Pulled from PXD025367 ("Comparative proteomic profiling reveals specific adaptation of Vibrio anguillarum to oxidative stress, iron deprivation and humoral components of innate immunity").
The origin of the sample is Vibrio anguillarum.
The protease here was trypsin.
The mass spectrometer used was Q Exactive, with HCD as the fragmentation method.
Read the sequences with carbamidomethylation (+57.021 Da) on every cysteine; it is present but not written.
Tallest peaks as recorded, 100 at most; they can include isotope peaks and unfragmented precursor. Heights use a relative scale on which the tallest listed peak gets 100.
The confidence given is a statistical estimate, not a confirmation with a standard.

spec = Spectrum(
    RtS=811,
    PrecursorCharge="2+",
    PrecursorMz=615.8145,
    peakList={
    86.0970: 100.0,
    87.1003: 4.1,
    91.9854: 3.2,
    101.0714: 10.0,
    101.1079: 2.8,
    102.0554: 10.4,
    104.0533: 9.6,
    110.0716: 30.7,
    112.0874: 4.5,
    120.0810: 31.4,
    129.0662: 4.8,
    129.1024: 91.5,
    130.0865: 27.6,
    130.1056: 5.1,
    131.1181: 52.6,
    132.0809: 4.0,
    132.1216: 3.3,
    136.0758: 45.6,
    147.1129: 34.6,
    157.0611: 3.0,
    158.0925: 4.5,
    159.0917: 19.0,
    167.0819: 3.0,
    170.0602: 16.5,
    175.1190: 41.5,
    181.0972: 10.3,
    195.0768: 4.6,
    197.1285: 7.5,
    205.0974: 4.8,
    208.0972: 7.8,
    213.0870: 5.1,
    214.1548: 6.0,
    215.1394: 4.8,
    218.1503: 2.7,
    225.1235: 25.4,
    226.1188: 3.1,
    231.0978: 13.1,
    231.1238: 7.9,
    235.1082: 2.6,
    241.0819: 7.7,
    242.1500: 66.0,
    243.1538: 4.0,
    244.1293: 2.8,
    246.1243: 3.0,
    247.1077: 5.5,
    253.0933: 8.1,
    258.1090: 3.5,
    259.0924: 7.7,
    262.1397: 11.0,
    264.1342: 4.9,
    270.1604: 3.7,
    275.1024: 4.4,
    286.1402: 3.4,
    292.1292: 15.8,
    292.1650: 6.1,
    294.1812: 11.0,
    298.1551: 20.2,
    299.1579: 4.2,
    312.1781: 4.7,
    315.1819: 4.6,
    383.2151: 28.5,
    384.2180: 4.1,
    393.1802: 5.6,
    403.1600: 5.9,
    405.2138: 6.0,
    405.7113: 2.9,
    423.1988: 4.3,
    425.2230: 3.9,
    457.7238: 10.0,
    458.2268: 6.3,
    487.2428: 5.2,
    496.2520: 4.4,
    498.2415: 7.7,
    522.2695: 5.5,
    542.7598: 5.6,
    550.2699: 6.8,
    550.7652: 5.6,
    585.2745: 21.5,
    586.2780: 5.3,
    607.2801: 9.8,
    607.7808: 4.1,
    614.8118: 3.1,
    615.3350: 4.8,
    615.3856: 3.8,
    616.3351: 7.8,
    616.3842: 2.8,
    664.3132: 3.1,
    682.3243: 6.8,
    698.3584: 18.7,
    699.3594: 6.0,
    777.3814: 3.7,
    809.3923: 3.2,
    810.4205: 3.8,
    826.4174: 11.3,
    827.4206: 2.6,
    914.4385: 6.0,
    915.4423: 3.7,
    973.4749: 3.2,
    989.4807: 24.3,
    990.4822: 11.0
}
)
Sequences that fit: {"LQYQLSDAHR": "99%"}
PTMs: none | Chemical formula: C53H83N17O17 | Calculated mass: 1229.6153 Da | Matched intensity: 45% | Measured neutral mass: 1229.614 Da | Order taken from the database: L1-Q2
Identified fragments: 86.0970 (L/I immonium), 87.1003 (L/I immonium 13C), 101.0714 (Q immonium), 110.0716 (H immonium), 112.0874 (R-NH3 immonium), 136.0758 (Y immonium), 158.0925 (y1-NH3+), 175.1190 (y1+), 214.1548 (a2+), 225.1235 (b2-NH3+), 242.1500 (b2+), 243.1538 (b2+ 13C), 264.1342 (internal QY-CO), 292.1292 (internal QY), 312.1781 (y2+), 383.2151 (y3+), 384.2180 (y3+ 13C), 405.2138 (b3+), 498.2415 (y4+), 550.2699 (y9-H2O++), 585.2745 (y5+), 586.2780 (y5+ 13C), 698.3584 (y6+), 699.3594 (y6+ 13C), 809.3923 (y7-NH3+), 826.4174 (y7+), 827.4206 (y7+ 13C), 989.4807 (y8+), 990.4822 (y8+ 13C)